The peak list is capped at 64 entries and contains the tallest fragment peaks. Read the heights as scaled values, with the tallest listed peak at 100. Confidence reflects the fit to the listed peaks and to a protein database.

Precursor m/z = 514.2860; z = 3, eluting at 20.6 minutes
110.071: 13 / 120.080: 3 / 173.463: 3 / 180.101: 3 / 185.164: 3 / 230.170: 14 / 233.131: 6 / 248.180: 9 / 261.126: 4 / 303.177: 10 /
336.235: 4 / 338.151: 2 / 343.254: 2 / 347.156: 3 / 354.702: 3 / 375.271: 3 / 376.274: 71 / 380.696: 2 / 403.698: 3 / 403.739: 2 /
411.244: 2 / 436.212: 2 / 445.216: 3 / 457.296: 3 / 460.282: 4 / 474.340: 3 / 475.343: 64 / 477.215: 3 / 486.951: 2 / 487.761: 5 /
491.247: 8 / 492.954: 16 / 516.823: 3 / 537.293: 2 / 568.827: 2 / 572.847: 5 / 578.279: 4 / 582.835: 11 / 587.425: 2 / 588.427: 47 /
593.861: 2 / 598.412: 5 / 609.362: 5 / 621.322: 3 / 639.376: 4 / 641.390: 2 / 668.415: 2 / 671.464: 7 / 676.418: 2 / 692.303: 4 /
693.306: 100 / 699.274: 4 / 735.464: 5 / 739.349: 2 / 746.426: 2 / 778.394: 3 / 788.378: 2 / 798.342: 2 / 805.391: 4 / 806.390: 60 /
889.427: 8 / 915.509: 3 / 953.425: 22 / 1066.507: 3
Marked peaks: 693.31 = b4, 376.27 = y1, 475.34 = y2, 806.39 = b5, 588.43 = y3, 953.43 = b6, 492.95 = prec-CH4SO+++, 230.17 = cleaved tag, 491.25 = b2, 889.43 = b6-CH4SO, 671.46 = y4-CH4SO, 233.13 = internal-LM(+15.99)-CO, 735.46 = y4, 578.28 = b3, 261.13 = internal-LM(+15.99), 778.39 = a5, 1066.51 = b7, 788.38 = b5-H2O
Top candidate: (+229.16)-TC(+57.02)SDLM(+15.99)LVK(+229.16) (confidence 99%)
Modifications: a TMT 6/10/11-plex tag on the N-terminus, carbamidomethylation on C2, oxidation on M6 and a TMT 6/10/11-plex tag on K9; Molecular formula: C60[13C]8H119N13[15N]2O20S2; Calculated monoisotopic mass: 1539.8406 Da; Mass error: -2.9 ppm; Share of listed intensity explained: 73%; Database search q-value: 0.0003; From protein: UTP--glucose-1-phosphate uridylyltransferase (CTHT_0053750, G0SBJ0); Protein's organism: Chaetomium thermophilum; Residues the ladder does not order: T1-C2

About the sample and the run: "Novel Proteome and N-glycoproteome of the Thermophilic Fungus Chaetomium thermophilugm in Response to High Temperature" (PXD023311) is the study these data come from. Organism: Thermochaetoides thermophila. Mycelium ground in liquid nitrogen, phenol extraction, trypsin digestion, TMT-10plex labelling, high-pH reversed-phase fractionation; HILIC glycopeptide enrichment with PNGase F deglycosylation; nanoLC-MS/MS data-dependent acquisition on Orbitrap. The sample: strain: CGMCC 3.17990; material: mycelium; medium: CCM medium; time: 3 days growth; temperature: 30, 50 and 55 °C mixed in one TMT set; fraction: 7. For digestion, trypsin was used. Recorded with HCD fragmentation (instrument: Q Exactive Plus).